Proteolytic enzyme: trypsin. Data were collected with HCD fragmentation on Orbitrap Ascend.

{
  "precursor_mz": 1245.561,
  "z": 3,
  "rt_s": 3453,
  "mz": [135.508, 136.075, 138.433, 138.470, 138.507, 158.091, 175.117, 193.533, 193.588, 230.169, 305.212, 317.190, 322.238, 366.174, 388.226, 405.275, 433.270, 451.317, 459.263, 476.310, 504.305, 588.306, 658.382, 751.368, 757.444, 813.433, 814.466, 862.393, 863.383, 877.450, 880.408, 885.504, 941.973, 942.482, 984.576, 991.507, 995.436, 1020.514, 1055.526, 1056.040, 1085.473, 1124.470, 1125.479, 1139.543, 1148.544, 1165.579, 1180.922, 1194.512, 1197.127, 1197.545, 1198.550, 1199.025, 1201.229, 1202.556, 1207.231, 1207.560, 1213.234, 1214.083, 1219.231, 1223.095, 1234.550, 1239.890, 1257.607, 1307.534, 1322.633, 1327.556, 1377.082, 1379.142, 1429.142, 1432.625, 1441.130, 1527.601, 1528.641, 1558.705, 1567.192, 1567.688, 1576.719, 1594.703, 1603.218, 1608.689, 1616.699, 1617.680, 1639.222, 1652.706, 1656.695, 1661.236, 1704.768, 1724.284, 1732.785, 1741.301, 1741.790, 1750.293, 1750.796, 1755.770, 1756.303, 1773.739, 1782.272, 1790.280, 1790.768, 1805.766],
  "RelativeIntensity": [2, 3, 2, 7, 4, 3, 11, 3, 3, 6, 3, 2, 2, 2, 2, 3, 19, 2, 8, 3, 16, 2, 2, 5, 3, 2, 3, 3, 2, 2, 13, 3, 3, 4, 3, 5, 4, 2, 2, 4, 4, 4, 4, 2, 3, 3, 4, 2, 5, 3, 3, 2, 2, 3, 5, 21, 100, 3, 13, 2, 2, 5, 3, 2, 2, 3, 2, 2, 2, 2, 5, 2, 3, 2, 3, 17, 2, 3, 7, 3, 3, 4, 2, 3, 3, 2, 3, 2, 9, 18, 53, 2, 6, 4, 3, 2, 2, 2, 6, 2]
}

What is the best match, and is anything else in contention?
* [+304.2071]-QAPGVGAVGGGSPEREEVGAGYNS[+79.9663]EDEYEAAAAR (high)

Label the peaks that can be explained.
[(136.08, "imm(Y)"), (158.09, "y1-NH3"), (175.12, "y1"), (305.21, "whole tag"), (317.19, "y3"), (388.23, "y4"), (405.28, "a1"), (433.27, "b1"), (459.26, "y5"), (476.31, "a2"), (504.31, "b2"), (588.31, "y6"), (658.38, "b4"), (751.37, "y7"), (757.44, "b5"), (814.47, "b6"), (862.39, "y8-H2O"), (863.38, "y8-NH3"), (877.45, "b16^2"), (880.41, "y8"), (885.50, "b7"), (941.97, "b17^2"), (942.48, "b17^2+i"), (984.58, "b8"), (991.51, "b18^2"), (995.44, "y9"), (1055.53, "b20^2"), (1124.47, "y10"), (1125.48, "y10+i"), (1165.58, "b22^2"), (1214.08, "b23-NH3^2"), (1239.89, "precursor-NH3^3"), (1307.53, "y12-H3PO4"), (1379.14, "b26-H3PO4^2"), (1567.19, "y32-H3PO4^2")]

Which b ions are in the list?
b1, b2, b4, b5, b6, b7, b8, b16, b17, b18, b20 and b22.

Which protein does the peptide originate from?
OTU domain-containing protein 5 (OTUD5, Q96G74, Homo sapiens), residues 154 to 187 (not unique: other genes encoding it, 1).

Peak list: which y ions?
y1, y3, y4, y5, y6, y7, y8, y9 and y10.